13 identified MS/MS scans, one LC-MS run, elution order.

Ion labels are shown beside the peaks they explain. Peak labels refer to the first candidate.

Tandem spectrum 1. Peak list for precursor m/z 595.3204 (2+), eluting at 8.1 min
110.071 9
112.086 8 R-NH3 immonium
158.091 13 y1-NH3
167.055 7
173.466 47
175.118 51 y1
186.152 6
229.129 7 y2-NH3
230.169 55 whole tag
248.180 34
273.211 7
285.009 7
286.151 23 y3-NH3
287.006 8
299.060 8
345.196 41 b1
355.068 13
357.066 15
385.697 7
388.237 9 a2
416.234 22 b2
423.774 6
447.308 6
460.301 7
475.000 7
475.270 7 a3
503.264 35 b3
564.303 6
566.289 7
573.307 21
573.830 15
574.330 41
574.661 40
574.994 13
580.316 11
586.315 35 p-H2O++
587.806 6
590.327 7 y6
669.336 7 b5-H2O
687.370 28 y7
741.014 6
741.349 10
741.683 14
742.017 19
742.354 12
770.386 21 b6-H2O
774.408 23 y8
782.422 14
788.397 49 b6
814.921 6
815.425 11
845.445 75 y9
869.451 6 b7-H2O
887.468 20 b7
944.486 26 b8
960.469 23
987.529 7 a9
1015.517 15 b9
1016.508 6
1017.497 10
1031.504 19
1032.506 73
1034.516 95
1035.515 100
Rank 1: (tmt)-DASPSTVGAR (almost certain, 99%)

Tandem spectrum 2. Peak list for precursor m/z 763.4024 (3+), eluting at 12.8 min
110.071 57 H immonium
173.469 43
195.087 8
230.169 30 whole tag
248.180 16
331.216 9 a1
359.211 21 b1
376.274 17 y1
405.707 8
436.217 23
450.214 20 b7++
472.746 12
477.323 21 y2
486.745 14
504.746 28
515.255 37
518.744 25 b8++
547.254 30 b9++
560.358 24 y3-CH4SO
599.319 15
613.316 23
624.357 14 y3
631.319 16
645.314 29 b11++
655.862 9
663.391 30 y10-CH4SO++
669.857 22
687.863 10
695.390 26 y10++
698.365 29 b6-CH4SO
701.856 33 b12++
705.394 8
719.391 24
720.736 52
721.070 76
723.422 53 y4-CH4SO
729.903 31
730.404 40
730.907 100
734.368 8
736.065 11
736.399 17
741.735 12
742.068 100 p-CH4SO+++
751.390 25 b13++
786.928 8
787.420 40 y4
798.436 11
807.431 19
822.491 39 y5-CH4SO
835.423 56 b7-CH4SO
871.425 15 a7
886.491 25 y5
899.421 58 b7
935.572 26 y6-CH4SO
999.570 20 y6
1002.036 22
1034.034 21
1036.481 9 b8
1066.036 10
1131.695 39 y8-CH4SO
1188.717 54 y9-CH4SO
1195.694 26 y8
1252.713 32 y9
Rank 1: (tmt)-EAM(ox)GGAHHGPVLVYM(ox)TK(tmt) (almost certain, 99%)

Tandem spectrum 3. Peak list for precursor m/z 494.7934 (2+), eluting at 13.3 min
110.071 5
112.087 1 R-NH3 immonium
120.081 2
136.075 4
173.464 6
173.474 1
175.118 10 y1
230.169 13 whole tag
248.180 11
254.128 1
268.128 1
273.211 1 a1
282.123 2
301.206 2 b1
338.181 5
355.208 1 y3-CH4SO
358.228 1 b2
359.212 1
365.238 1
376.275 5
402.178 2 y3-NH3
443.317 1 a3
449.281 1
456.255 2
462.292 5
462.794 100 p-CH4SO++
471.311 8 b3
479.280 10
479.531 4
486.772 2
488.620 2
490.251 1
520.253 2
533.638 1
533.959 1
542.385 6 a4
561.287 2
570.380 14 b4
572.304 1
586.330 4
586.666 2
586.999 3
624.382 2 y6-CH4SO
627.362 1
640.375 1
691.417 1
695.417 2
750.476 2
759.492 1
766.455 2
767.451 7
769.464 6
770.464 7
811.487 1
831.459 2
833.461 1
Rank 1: (tmt)-AGLVPM(ox)R (highly likely, 90%)

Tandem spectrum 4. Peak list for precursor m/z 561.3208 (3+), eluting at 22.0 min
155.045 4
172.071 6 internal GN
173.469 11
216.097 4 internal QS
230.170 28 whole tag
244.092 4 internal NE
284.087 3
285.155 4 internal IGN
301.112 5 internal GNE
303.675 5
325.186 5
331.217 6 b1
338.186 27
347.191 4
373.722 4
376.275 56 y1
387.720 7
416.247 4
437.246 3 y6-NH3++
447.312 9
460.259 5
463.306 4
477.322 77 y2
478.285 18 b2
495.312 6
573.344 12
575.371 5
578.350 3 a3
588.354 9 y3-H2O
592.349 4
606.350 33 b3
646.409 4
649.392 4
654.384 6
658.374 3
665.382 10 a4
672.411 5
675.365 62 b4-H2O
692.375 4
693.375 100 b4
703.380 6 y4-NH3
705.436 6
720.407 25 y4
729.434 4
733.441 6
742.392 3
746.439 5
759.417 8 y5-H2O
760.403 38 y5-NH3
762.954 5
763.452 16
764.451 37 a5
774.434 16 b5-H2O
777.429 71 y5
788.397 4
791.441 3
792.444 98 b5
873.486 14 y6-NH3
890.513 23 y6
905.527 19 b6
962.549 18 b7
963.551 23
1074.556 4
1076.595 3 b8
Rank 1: (tmt)-TFQSVIGNETK(tmt) (almost certain, 99%)

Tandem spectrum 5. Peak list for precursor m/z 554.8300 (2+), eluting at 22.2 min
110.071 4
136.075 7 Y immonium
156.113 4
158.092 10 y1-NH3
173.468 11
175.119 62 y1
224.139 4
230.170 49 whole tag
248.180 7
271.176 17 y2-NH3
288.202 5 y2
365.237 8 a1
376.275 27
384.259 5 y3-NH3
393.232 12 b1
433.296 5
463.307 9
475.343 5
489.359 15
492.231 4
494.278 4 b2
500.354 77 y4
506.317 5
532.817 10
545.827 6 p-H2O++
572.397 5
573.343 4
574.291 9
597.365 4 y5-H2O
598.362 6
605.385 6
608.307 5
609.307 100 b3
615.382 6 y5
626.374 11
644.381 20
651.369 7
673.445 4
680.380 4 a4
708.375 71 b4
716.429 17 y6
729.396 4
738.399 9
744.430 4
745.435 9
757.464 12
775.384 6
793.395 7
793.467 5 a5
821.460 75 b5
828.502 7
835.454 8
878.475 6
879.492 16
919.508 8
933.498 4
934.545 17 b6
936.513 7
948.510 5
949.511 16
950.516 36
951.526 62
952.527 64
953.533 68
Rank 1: (tmt)-YTDVLLR (almost certain, 99%)

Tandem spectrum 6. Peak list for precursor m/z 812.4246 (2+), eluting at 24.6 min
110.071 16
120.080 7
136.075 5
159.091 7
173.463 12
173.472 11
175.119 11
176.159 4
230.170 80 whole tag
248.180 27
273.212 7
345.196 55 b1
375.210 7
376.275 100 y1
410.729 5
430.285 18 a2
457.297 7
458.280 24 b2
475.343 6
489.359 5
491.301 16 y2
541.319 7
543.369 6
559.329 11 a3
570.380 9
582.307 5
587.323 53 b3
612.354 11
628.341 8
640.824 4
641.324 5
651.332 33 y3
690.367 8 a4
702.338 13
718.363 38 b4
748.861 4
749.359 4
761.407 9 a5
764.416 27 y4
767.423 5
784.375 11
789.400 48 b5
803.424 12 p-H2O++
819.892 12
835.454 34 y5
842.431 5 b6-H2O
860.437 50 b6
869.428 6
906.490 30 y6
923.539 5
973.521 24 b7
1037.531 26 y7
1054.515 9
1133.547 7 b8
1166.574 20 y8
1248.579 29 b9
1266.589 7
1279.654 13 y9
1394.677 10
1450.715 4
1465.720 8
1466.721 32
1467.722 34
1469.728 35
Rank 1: (tmt)-DIEMAALC(cam)DK(tmt) (almost certain, 99%)

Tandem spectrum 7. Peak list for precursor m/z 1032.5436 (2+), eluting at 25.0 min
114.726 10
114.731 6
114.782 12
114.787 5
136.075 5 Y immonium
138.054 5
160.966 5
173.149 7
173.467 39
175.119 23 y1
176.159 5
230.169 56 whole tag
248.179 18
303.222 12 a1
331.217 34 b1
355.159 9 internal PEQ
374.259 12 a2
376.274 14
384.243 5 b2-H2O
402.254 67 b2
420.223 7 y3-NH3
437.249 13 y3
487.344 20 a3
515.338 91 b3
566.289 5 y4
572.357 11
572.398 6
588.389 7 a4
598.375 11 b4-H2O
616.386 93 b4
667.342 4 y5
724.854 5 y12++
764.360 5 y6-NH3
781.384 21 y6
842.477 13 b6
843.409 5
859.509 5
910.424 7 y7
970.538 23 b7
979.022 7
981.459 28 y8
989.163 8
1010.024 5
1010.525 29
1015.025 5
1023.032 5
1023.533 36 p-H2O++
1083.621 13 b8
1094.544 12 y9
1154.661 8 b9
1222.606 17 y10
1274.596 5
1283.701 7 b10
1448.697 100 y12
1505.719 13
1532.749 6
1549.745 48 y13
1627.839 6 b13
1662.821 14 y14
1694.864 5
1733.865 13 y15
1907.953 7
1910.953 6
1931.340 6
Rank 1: (tmt)-TAITPEQIAENTEYVR (almost certain, 99%)

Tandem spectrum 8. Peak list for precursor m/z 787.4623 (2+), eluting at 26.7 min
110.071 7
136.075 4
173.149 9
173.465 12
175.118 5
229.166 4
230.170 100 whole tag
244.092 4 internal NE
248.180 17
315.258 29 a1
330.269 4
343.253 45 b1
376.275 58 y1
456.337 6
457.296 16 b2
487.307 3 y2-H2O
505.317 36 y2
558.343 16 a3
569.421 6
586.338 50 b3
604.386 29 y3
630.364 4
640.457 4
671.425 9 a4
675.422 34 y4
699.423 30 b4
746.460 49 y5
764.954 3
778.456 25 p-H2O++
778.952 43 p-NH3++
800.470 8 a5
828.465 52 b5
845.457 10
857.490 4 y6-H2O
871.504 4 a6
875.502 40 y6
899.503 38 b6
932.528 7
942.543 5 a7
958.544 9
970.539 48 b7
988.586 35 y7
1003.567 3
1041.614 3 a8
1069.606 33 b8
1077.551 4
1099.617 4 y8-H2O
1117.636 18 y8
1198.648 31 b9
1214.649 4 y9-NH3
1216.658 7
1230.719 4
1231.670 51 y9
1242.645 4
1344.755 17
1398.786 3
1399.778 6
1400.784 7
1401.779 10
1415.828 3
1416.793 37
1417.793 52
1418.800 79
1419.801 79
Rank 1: (tmt)-INELEAAVEK(tmt) (almost certain, 99%)

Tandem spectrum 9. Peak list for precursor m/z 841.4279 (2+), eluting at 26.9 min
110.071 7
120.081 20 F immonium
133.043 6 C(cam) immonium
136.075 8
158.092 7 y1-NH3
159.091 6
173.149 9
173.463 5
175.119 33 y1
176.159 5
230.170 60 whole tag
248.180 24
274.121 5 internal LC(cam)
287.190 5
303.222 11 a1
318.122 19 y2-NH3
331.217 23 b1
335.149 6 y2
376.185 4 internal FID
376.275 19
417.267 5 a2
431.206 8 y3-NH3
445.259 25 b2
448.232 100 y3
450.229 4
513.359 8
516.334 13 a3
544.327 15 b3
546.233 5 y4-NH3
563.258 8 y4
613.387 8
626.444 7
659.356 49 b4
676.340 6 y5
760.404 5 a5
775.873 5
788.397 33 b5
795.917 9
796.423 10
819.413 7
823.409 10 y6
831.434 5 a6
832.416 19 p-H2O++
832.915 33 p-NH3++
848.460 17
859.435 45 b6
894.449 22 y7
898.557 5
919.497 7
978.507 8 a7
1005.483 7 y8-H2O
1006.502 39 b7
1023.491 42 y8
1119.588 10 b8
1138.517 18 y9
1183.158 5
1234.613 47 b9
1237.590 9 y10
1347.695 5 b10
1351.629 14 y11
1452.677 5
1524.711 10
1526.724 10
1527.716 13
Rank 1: (tmt)-TNVDEAFIDLC(cam)R (highly likely, 90%)

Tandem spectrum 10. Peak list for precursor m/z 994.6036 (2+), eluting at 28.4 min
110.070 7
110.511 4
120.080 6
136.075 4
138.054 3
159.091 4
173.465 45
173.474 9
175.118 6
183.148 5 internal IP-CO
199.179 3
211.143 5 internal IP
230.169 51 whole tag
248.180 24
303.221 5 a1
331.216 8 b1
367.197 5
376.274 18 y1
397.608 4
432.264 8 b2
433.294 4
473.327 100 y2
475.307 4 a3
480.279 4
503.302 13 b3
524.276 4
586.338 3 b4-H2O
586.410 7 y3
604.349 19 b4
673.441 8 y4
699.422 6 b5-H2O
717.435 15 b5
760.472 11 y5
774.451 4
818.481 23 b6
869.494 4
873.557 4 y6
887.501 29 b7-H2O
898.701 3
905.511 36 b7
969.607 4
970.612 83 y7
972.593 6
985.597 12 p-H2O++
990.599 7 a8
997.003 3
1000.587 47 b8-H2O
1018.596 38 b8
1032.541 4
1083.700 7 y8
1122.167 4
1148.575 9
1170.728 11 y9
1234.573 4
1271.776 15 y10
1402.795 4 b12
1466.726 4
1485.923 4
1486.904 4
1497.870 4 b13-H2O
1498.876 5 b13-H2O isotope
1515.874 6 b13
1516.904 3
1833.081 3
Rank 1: (tmt)-TTATLTSIPLSSLPK(tmt) (almost certain, 99%)

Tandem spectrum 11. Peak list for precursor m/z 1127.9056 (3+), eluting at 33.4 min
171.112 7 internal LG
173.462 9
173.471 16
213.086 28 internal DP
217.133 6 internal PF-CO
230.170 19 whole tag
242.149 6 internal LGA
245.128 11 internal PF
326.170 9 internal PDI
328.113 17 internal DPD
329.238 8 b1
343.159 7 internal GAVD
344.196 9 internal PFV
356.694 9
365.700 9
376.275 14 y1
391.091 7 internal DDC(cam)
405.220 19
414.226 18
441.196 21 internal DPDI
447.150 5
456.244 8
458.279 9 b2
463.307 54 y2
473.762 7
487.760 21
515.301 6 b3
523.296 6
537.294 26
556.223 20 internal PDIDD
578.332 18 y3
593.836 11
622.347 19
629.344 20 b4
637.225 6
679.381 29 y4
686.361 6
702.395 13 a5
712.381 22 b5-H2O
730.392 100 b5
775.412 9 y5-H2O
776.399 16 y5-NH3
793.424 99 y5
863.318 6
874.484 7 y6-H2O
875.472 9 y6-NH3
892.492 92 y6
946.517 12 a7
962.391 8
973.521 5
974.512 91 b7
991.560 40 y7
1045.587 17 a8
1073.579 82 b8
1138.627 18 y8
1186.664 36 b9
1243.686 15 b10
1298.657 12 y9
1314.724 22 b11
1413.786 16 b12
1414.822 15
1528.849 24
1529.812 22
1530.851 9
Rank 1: (tmt)-VEGNTPFVLGAVDPDIDDC(cam)FVVNTDSK(tmt) (highly likely, 90%)

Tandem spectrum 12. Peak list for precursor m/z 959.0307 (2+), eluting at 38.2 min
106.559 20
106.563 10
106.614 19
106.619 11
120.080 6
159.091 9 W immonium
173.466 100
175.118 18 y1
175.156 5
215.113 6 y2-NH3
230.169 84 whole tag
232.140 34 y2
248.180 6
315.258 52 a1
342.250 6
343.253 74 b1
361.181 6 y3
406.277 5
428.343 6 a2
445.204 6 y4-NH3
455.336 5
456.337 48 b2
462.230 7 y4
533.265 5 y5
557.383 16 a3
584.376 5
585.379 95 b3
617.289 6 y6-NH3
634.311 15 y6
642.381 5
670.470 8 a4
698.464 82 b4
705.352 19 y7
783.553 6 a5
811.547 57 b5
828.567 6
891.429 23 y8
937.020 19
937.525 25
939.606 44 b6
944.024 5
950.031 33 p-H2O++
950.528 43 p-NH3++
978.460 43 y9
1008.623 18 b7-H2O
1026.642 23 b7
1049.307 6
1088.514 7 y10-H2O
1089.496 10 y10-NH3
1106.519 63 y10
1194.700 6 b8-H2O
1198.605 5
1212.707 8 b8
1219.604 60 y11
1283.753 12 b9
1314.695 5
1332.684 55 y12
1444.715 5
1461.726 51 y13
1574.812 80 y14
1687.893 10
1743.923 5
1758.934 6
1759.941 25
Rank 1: (tmt)-ILELIQSWATATEGR (almost certain, 99%)

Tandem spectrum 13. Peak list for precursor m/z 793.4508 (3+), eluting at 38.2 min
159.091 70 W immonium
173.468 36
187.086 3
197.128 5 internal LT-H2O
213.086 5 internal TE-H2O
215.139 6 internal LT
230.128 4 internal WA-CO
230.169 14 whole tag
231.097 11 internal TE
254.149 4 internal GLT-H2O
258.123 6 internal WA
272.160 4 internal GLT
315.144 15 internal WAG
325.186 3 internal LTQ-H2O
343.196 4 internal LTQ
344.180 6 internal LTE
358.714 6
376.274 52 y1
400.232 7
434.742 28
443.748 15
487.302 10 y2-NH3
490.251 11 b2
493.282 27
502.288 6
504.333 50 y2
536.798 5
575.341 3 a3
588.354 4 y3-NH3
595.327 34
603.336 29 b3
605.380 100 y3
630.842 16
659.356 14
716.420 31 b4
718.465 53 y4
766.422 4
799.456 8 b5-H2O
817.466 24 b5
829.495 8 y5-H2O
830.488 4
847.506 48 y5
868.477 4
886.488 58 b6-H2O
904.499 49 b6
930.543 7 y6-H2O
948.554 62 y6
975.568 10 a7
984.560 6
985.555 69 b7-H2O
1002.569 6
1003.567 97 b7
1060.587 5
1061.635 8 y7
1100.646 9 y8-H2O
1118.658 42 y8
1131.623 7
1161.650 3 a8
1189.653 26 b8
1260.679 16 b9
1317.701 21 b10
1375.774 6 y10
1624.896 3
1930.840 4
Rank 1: (tmt)-EMILTSVWAGLTELTQK(tmt) (almost certain, 99%)

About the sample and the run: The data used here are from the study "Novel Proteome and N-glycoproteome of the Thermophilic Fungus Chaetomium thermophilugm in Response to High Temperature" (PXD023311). This sample is of Thermochaetoides thermophila origin. Sample details: strain: CGMCC 3.17990; material: mycelium; medium: CCM medium; time: 3 days growth; temperature: 30, 50 and 55 °C mixed in one TMT set; fraction: 10. Digestion of the proteins employed trypsin. Spectra were recorded on Q Exactive Plus using HCD fragmentation.